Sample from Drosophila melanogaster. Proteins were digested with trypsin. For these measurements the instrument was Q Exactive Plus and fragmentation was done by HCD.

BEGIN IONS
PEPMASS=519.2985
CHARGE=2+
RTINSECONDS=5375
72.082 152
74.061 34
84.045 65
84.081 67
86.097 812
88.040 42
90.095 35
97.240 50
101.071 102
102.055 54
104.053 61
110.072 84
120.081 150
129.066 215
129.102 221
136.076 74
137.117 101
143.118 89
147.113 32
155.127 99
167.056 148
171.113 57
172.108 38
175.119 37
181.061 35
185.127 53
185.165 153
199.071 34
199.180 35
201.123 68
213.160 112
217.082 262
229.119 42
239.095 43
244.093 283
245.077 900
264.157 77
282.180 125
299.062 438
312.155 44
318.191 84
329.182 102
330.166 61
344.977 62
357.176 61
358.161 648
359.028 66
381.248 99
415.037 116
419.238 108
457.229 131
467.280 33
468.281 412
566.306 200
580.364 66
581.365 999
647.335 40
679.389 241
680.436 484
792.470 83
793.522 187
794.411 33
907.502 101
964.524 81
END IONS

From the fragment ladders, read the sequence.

Neutral precursor mass: 1036.582 Da, from m/z 519.2985 at charge 2+.

y series read C-terminus first; origin at water plus a proton (19.018):
y1 185.127: +166.109 = R(+10.01)
y2 282.180: +97.053 = P
y3 381.248: +99.068 = V
y4 468.281: +87.033 = S
y5 581.365: +113.084 = L/I
y6 680.436: +99.071 = V
y7 793.522: +113.086 = L/I
From the last y ion to the intact peptide (MH+): 244.07 = a mass that would fit D + E

b series, reading in from the N-terminus, initial value a proton (1.007):
b2 245.077: +244.070 = a mass that would fit D + E, or M(+15.99) + P
b3 358.161: +113.084 = L/I
b4 457.229: +99.068 = V

Sequence with mass gaps: [244.070]LVLSVPR(+10.01). L stands for leucine or isoleucine, which have the same mass.

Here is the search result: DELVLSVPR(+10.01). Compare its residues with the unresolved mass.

244.070 Da is DE, whose residues add up to 244.070.
The whole peptide comes to 1036.579 Da, against 1036.582 measured.

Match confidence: 99%
Peak annotations: y1 at 185.13; y2 at 282.18; y3 at 381.25; y4 at 468.28; y5 at 581.37; y6 at 680.44; y7 at 793.52; b2 at 245.08; b3 at 358.16; b4 at 457.23; a1 at 88.04; a2 at 217.08; a3 at 330.17; int(LV-CO) at 185.17; int(LS) at 201.12; int(LV) at 213.16; V immonium at 72.08; E-H2O immonium at 84.05; L/I immonium at 86.10; E immonium at 102.06